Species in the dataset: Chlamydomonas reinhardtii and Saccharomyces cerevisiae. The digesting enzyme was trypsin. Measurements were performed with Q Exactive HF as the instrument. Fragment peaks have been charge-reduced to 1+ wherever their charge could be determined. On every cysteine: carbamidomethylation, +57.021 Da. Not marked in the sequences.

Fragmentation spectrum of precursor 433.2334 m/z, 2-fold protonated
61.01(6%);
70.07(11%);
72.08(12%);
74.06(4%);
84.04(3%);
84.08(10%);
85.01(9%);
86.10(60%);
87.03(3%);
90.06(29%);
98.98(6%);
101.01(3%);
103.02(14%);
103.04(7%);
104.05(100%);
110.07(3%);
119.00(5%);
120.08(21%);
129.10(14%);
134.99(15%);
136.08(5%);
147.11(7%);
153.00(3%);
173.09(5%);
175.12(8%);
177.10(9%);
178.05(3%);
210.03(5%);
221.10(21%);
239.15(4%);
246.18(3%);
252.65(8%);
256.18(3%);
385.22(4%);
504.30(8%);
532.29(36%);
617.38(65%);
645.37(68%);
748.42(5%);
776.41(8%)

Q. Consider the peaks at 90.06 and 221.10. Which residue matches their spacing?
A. gap=131.04; residue=methionine (M); residue mass=131.04

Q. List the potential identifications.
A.
* VREFLMA	95%

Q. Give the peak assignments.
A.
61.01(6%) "?";
70.07(11%) "?";
72.08(12%) "immonium V";
74.06(4%) "?";
84.04(3%) "immonium E-H2O";
84.08(10%) "?";
85.01(9%) "?";
86.10(60%) "immonium L/I";
87.03(3%) "?";
90.06(29%) "y1";
98.98(6%) "?";
101.01(3%) "?";
103.02(14%) "?";
103.04(7%) "?";
104.05(100%) "immonium M";
110.07(3%) "?";
119.00(5%) "?";
120.08(21%) "immonium F";
129.10(14%) "?";
134.99(15%) "?";
136.08(5%) "?";
147.11(7%) "?";
153.00(3%) "?";
173.09(5%) "?";
175.12(8%) "?";
177.10(9%) "?";
178.05(3%) "?";
210.03(5%) "?";
221.10(21%) "y2";
239.15(4%) "b2-NH3";
246.18(3%) "?";
252.65(8%) "?";
256.18(3%) "b2";
385.22(4%) "b3";
504.30(8%) "a4";
532.29(36%) "b4";
617.38(65%) "a5";
645.37(68%) "b5";
748.42(5%) "a6";
776.41(8%) "b6"

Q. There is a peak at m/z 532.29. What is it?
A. At m/z 532.29 the ion is b4, which denotes the first 4 residues (VREF), charge 1+.

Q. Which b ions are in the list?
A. b2, b3, b4, b5 and b6.

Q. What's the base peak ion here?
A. The signal at m/z 104.05 corresponds to immonium M, namely the immonium ion of methionine.

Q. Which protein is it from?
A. Glycine--tRNA ligase 1, mitochondrial (GRS1, P38088, Saccharomyces cerevisiae), residues 295 to 301; number of other genes with the same peptide: 1.